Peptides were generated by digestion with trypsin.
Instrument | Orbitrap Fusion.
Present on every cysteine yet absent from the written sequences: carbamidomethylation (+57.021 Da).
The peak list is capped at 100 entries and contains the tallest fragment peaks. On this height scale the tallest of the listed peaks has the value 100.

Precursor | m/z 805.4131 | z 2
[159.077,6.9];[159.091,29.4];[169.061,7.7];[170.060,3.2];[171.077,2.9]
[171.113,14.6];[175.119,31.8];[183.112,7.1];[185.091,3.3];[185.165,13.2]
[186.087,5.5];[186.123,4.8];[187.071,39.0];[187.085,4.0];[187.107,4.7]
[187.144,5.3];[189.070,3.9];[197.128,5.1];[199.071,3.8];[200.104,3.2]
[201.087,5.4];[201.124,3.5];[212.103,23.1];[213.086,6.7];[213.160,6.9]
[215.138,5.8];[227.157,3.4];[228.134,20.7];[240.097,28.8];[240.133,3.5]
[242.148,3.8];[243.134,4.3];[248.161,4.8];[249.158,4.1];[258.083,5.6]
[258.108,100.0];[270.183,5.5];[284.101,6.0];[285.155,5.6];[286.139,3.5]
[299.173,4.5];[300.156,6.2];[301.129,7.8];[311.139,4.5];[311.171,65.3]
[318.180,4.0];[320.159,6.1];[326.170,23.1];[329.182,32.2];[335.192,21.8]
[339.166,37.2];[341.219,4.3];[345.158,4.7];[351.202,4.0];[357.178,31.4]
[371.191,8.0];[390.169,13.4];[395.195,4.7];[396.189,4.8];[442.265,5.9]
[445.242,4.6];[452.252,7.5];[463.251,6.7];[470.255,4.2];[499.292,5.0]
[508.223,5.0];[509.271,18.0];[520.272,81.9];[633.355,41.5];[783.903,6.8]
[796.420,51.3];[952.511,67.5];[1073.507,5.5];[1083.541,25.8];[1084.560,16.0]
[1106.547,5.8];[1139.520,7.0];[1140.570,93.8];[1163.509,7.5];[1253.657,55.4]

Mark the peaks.
- a2, 159.077
- b2-H2O, 169.061
- AV internal, 171.113
- VL-CO internal, 185.165
- GQ internal, 186.087
- b2, 187.071
- GM internal, 189.070
- VL internal, 213.160
- GAV internal, 228.134
- b3-H2O, 240.097
- y2, 248.161
- b3, 258.108
- VLG internal, 270.183
- IGQ internal, 299.173
- GVY internal, 320.159
- a4, 329.182
- y3, 335.192
- b4-H2O, 339.166
- GAVL internal, 341.219
- GMGV internal, 345.158
- b4, 357.178
- a5, 442.265
- y4-H2O, 445.242
- b5-H2O, 452.252
- y4, 463.251
- b5, 470.255
- b6-H2O, 509.271
- y5, 520.272
- y6, 633.355
- y7, 796.420
- y9, 952.511
- y10, 1083.541
- y11, 1140.570
- y12, 1253.657

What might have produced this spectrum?
EGAVLGMGVYIGQSTK
Assignment confidence: almost certain, 99%
Other possibilities: nothing close

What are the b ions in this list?
b2, b3, b4 and b5.

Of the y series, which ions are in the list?
y2, y3, y4, y5, y6, y7, y9, y10, y11 and y12.

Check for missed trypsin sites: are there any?
Zero missed sites.